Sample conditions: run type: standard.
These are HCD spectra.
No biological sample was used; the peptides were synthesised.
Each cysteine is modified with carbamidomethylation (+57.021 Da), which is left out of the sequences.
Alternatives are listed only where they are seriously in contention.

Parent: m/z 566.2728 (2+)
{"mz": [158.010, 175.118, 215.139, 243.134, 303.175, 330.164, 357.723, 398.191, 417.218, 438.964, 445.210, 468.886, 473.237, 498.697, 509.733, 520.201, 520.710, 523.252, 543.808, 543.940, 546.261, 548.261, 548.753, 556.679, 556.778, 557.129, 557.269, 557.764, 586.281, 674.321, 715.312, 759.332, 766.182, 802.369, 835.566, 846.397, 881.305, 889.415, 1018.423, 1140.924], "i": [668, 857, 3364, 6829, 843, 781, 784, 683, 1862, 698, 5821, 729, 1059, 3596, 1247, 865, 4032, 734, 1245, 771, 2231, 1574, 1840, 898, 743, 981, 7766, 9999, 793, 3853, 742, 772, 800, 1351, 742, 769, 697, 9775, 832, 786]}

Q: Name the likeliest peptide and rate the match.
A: LESQQENQR
Confidence: 99%

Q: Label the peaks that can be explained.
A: 175.12 [y1], 215.14 [a2], 243.13 [b2], 303.18 [y2], 330.16 [b3], 417.22 [y3], 445.21 [y7²⁺], 509.73 [y8²⁺], 546.26 [y4], 557.27 [precursor-H2O²⁺], 557.76 [precursor-NH3²⁺], 586.28 [b5], 674.32 [y5], 715.31 [b6], 802.37 [y6], 889.42 [y7]

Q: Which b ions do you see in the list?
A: b2, b3, b5 and b6.

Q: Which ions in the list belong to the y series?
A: y1, y2, y3, y4, y5, y6, y7 and y8.

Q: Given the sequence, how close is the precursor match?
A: Expected m/z 566.2731; deviation -0.5 ppm.

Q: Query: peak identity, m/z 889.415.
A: m/z 889.415 is labelled y7, which refers to the last 7 residues (SQQENQR), charge 1+.